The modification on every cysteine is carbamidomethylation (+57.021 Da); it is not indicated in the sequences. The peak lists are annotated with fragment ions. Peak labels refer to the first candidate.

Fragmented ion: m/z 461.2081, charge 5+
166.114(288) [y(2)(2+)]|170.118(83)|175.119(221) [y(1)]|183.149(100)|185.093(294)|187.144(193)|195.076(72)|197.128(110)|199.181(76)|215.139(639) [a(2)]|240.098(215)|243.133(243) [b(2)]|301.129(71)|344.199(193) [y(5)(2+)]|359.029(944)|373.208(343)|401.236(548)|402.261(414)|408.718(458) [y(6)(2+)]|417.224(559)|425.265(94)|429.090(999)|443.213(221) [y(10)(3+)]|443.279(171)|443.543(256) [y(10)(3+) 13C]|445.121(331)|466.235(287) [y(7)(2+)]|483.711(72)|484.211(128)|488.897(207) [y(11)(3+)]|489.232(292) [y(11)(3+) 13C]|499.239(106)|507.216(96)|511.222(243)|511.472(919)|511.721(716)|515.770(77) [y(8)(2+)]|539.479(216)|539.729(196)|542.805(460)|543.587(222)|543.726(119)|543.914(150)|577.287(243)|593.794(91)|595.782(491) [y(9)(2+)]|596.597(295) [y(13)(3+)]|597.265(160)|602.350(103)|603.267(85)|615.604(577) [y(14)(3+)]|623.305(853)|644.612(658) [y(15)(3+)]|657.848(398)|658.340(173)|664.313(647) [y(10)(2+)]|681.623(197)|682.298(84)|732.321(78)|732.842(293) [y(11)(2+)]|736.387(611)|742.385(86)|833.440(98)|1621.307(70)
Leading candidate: LEQSGCYHHCVDENIERR
Confidence: 99%
Also possible: none close
Modifications: only the fixed ones; Chemical formula: C93H144N32O33S2; Calculated monoisotopic mass: 2301.0015 Da; Mass error: +1.1 ppm; Bond coverage: 13 of 17; Protein match: Protein naked cuticle homolog 1 (NKD1, Q969G9); Measured neutral mass: 2301.004 Da; Order not shown by the fragments: L1-E2, C6-Y7, N14-E16

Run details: Species of origin: Homo sapiens. Conditions of this sample: strain: U2OS; extract: His10-SUMO-2 conjugate purification (denaturing). The proteins were cleaved with trypsin. The method of fragmentation was HCD.